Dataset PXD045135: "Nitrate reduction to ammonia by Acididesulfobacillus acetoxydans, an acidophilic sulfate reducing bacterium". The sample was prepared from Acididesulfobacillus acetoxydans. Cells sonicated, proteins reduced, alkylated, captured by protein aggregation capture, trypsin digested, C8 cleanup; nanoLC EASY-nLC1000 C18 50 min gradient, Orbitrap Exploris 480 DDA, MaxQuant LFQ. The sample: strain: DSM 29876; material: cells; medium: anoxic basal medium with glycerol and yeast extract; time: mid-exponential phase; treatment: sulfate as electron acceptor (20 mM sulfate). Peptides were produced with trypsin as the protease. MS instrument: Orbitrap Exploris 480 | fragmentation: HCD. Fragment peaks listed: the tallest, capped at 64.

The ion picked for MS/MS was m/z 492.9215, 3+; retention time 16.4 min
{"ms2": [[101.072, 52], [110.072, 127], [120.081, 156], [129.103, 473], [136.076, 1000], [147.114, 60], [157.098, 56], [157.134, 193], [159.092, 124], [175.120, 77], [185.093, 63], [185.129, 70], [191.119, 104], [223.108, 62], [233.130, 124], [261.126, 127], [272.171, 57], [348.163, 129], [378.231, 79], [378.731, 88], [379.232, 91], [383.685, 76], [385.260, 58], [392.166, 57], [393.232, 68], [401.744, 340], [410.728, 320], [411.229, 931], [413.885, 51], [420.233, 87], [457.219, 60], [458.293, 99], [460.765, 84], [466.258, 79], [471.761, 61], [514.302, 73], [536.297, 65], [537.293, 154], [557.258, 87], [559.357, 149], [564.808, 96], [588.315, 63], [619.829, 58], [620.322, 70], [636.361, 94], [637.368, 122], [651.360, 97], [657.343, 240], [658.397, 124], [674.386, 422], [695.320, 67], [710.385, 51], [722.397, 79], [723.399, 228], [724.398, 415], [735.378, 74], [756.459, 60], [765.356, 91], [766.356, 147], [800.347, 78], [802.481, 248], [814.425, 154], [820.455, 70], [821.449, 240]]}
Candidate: YGQWKYHEIPR
Assignment confidence: 99%
Mods: none; Molecular formula: C70H97N19O17; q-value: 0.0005; Source protein: Sulfite reductase (NADPH) (DEACI_0669, A0A8S0X3E4); Protein positions: 23-33; Measured neutral mass: 1475.743 Da; Residues whose order the peaks leave open: G2-Q3
What each peak is: 101.072 [imm. Q], 110.072 [imm. H], 136.076 [imm. Y], 159.092 [imm. W], 175.120 [y1], 272.171 [y2], 385.260 [y3], 471.761 [y7^2+], 514.302 [y4], 564.808 [y8^2+], 619.829 [y9-H2O^2+], 620.322 [y9-NH3^2+], 651.360 [y5], 657.343 [y10^2+], 814.425 [y6]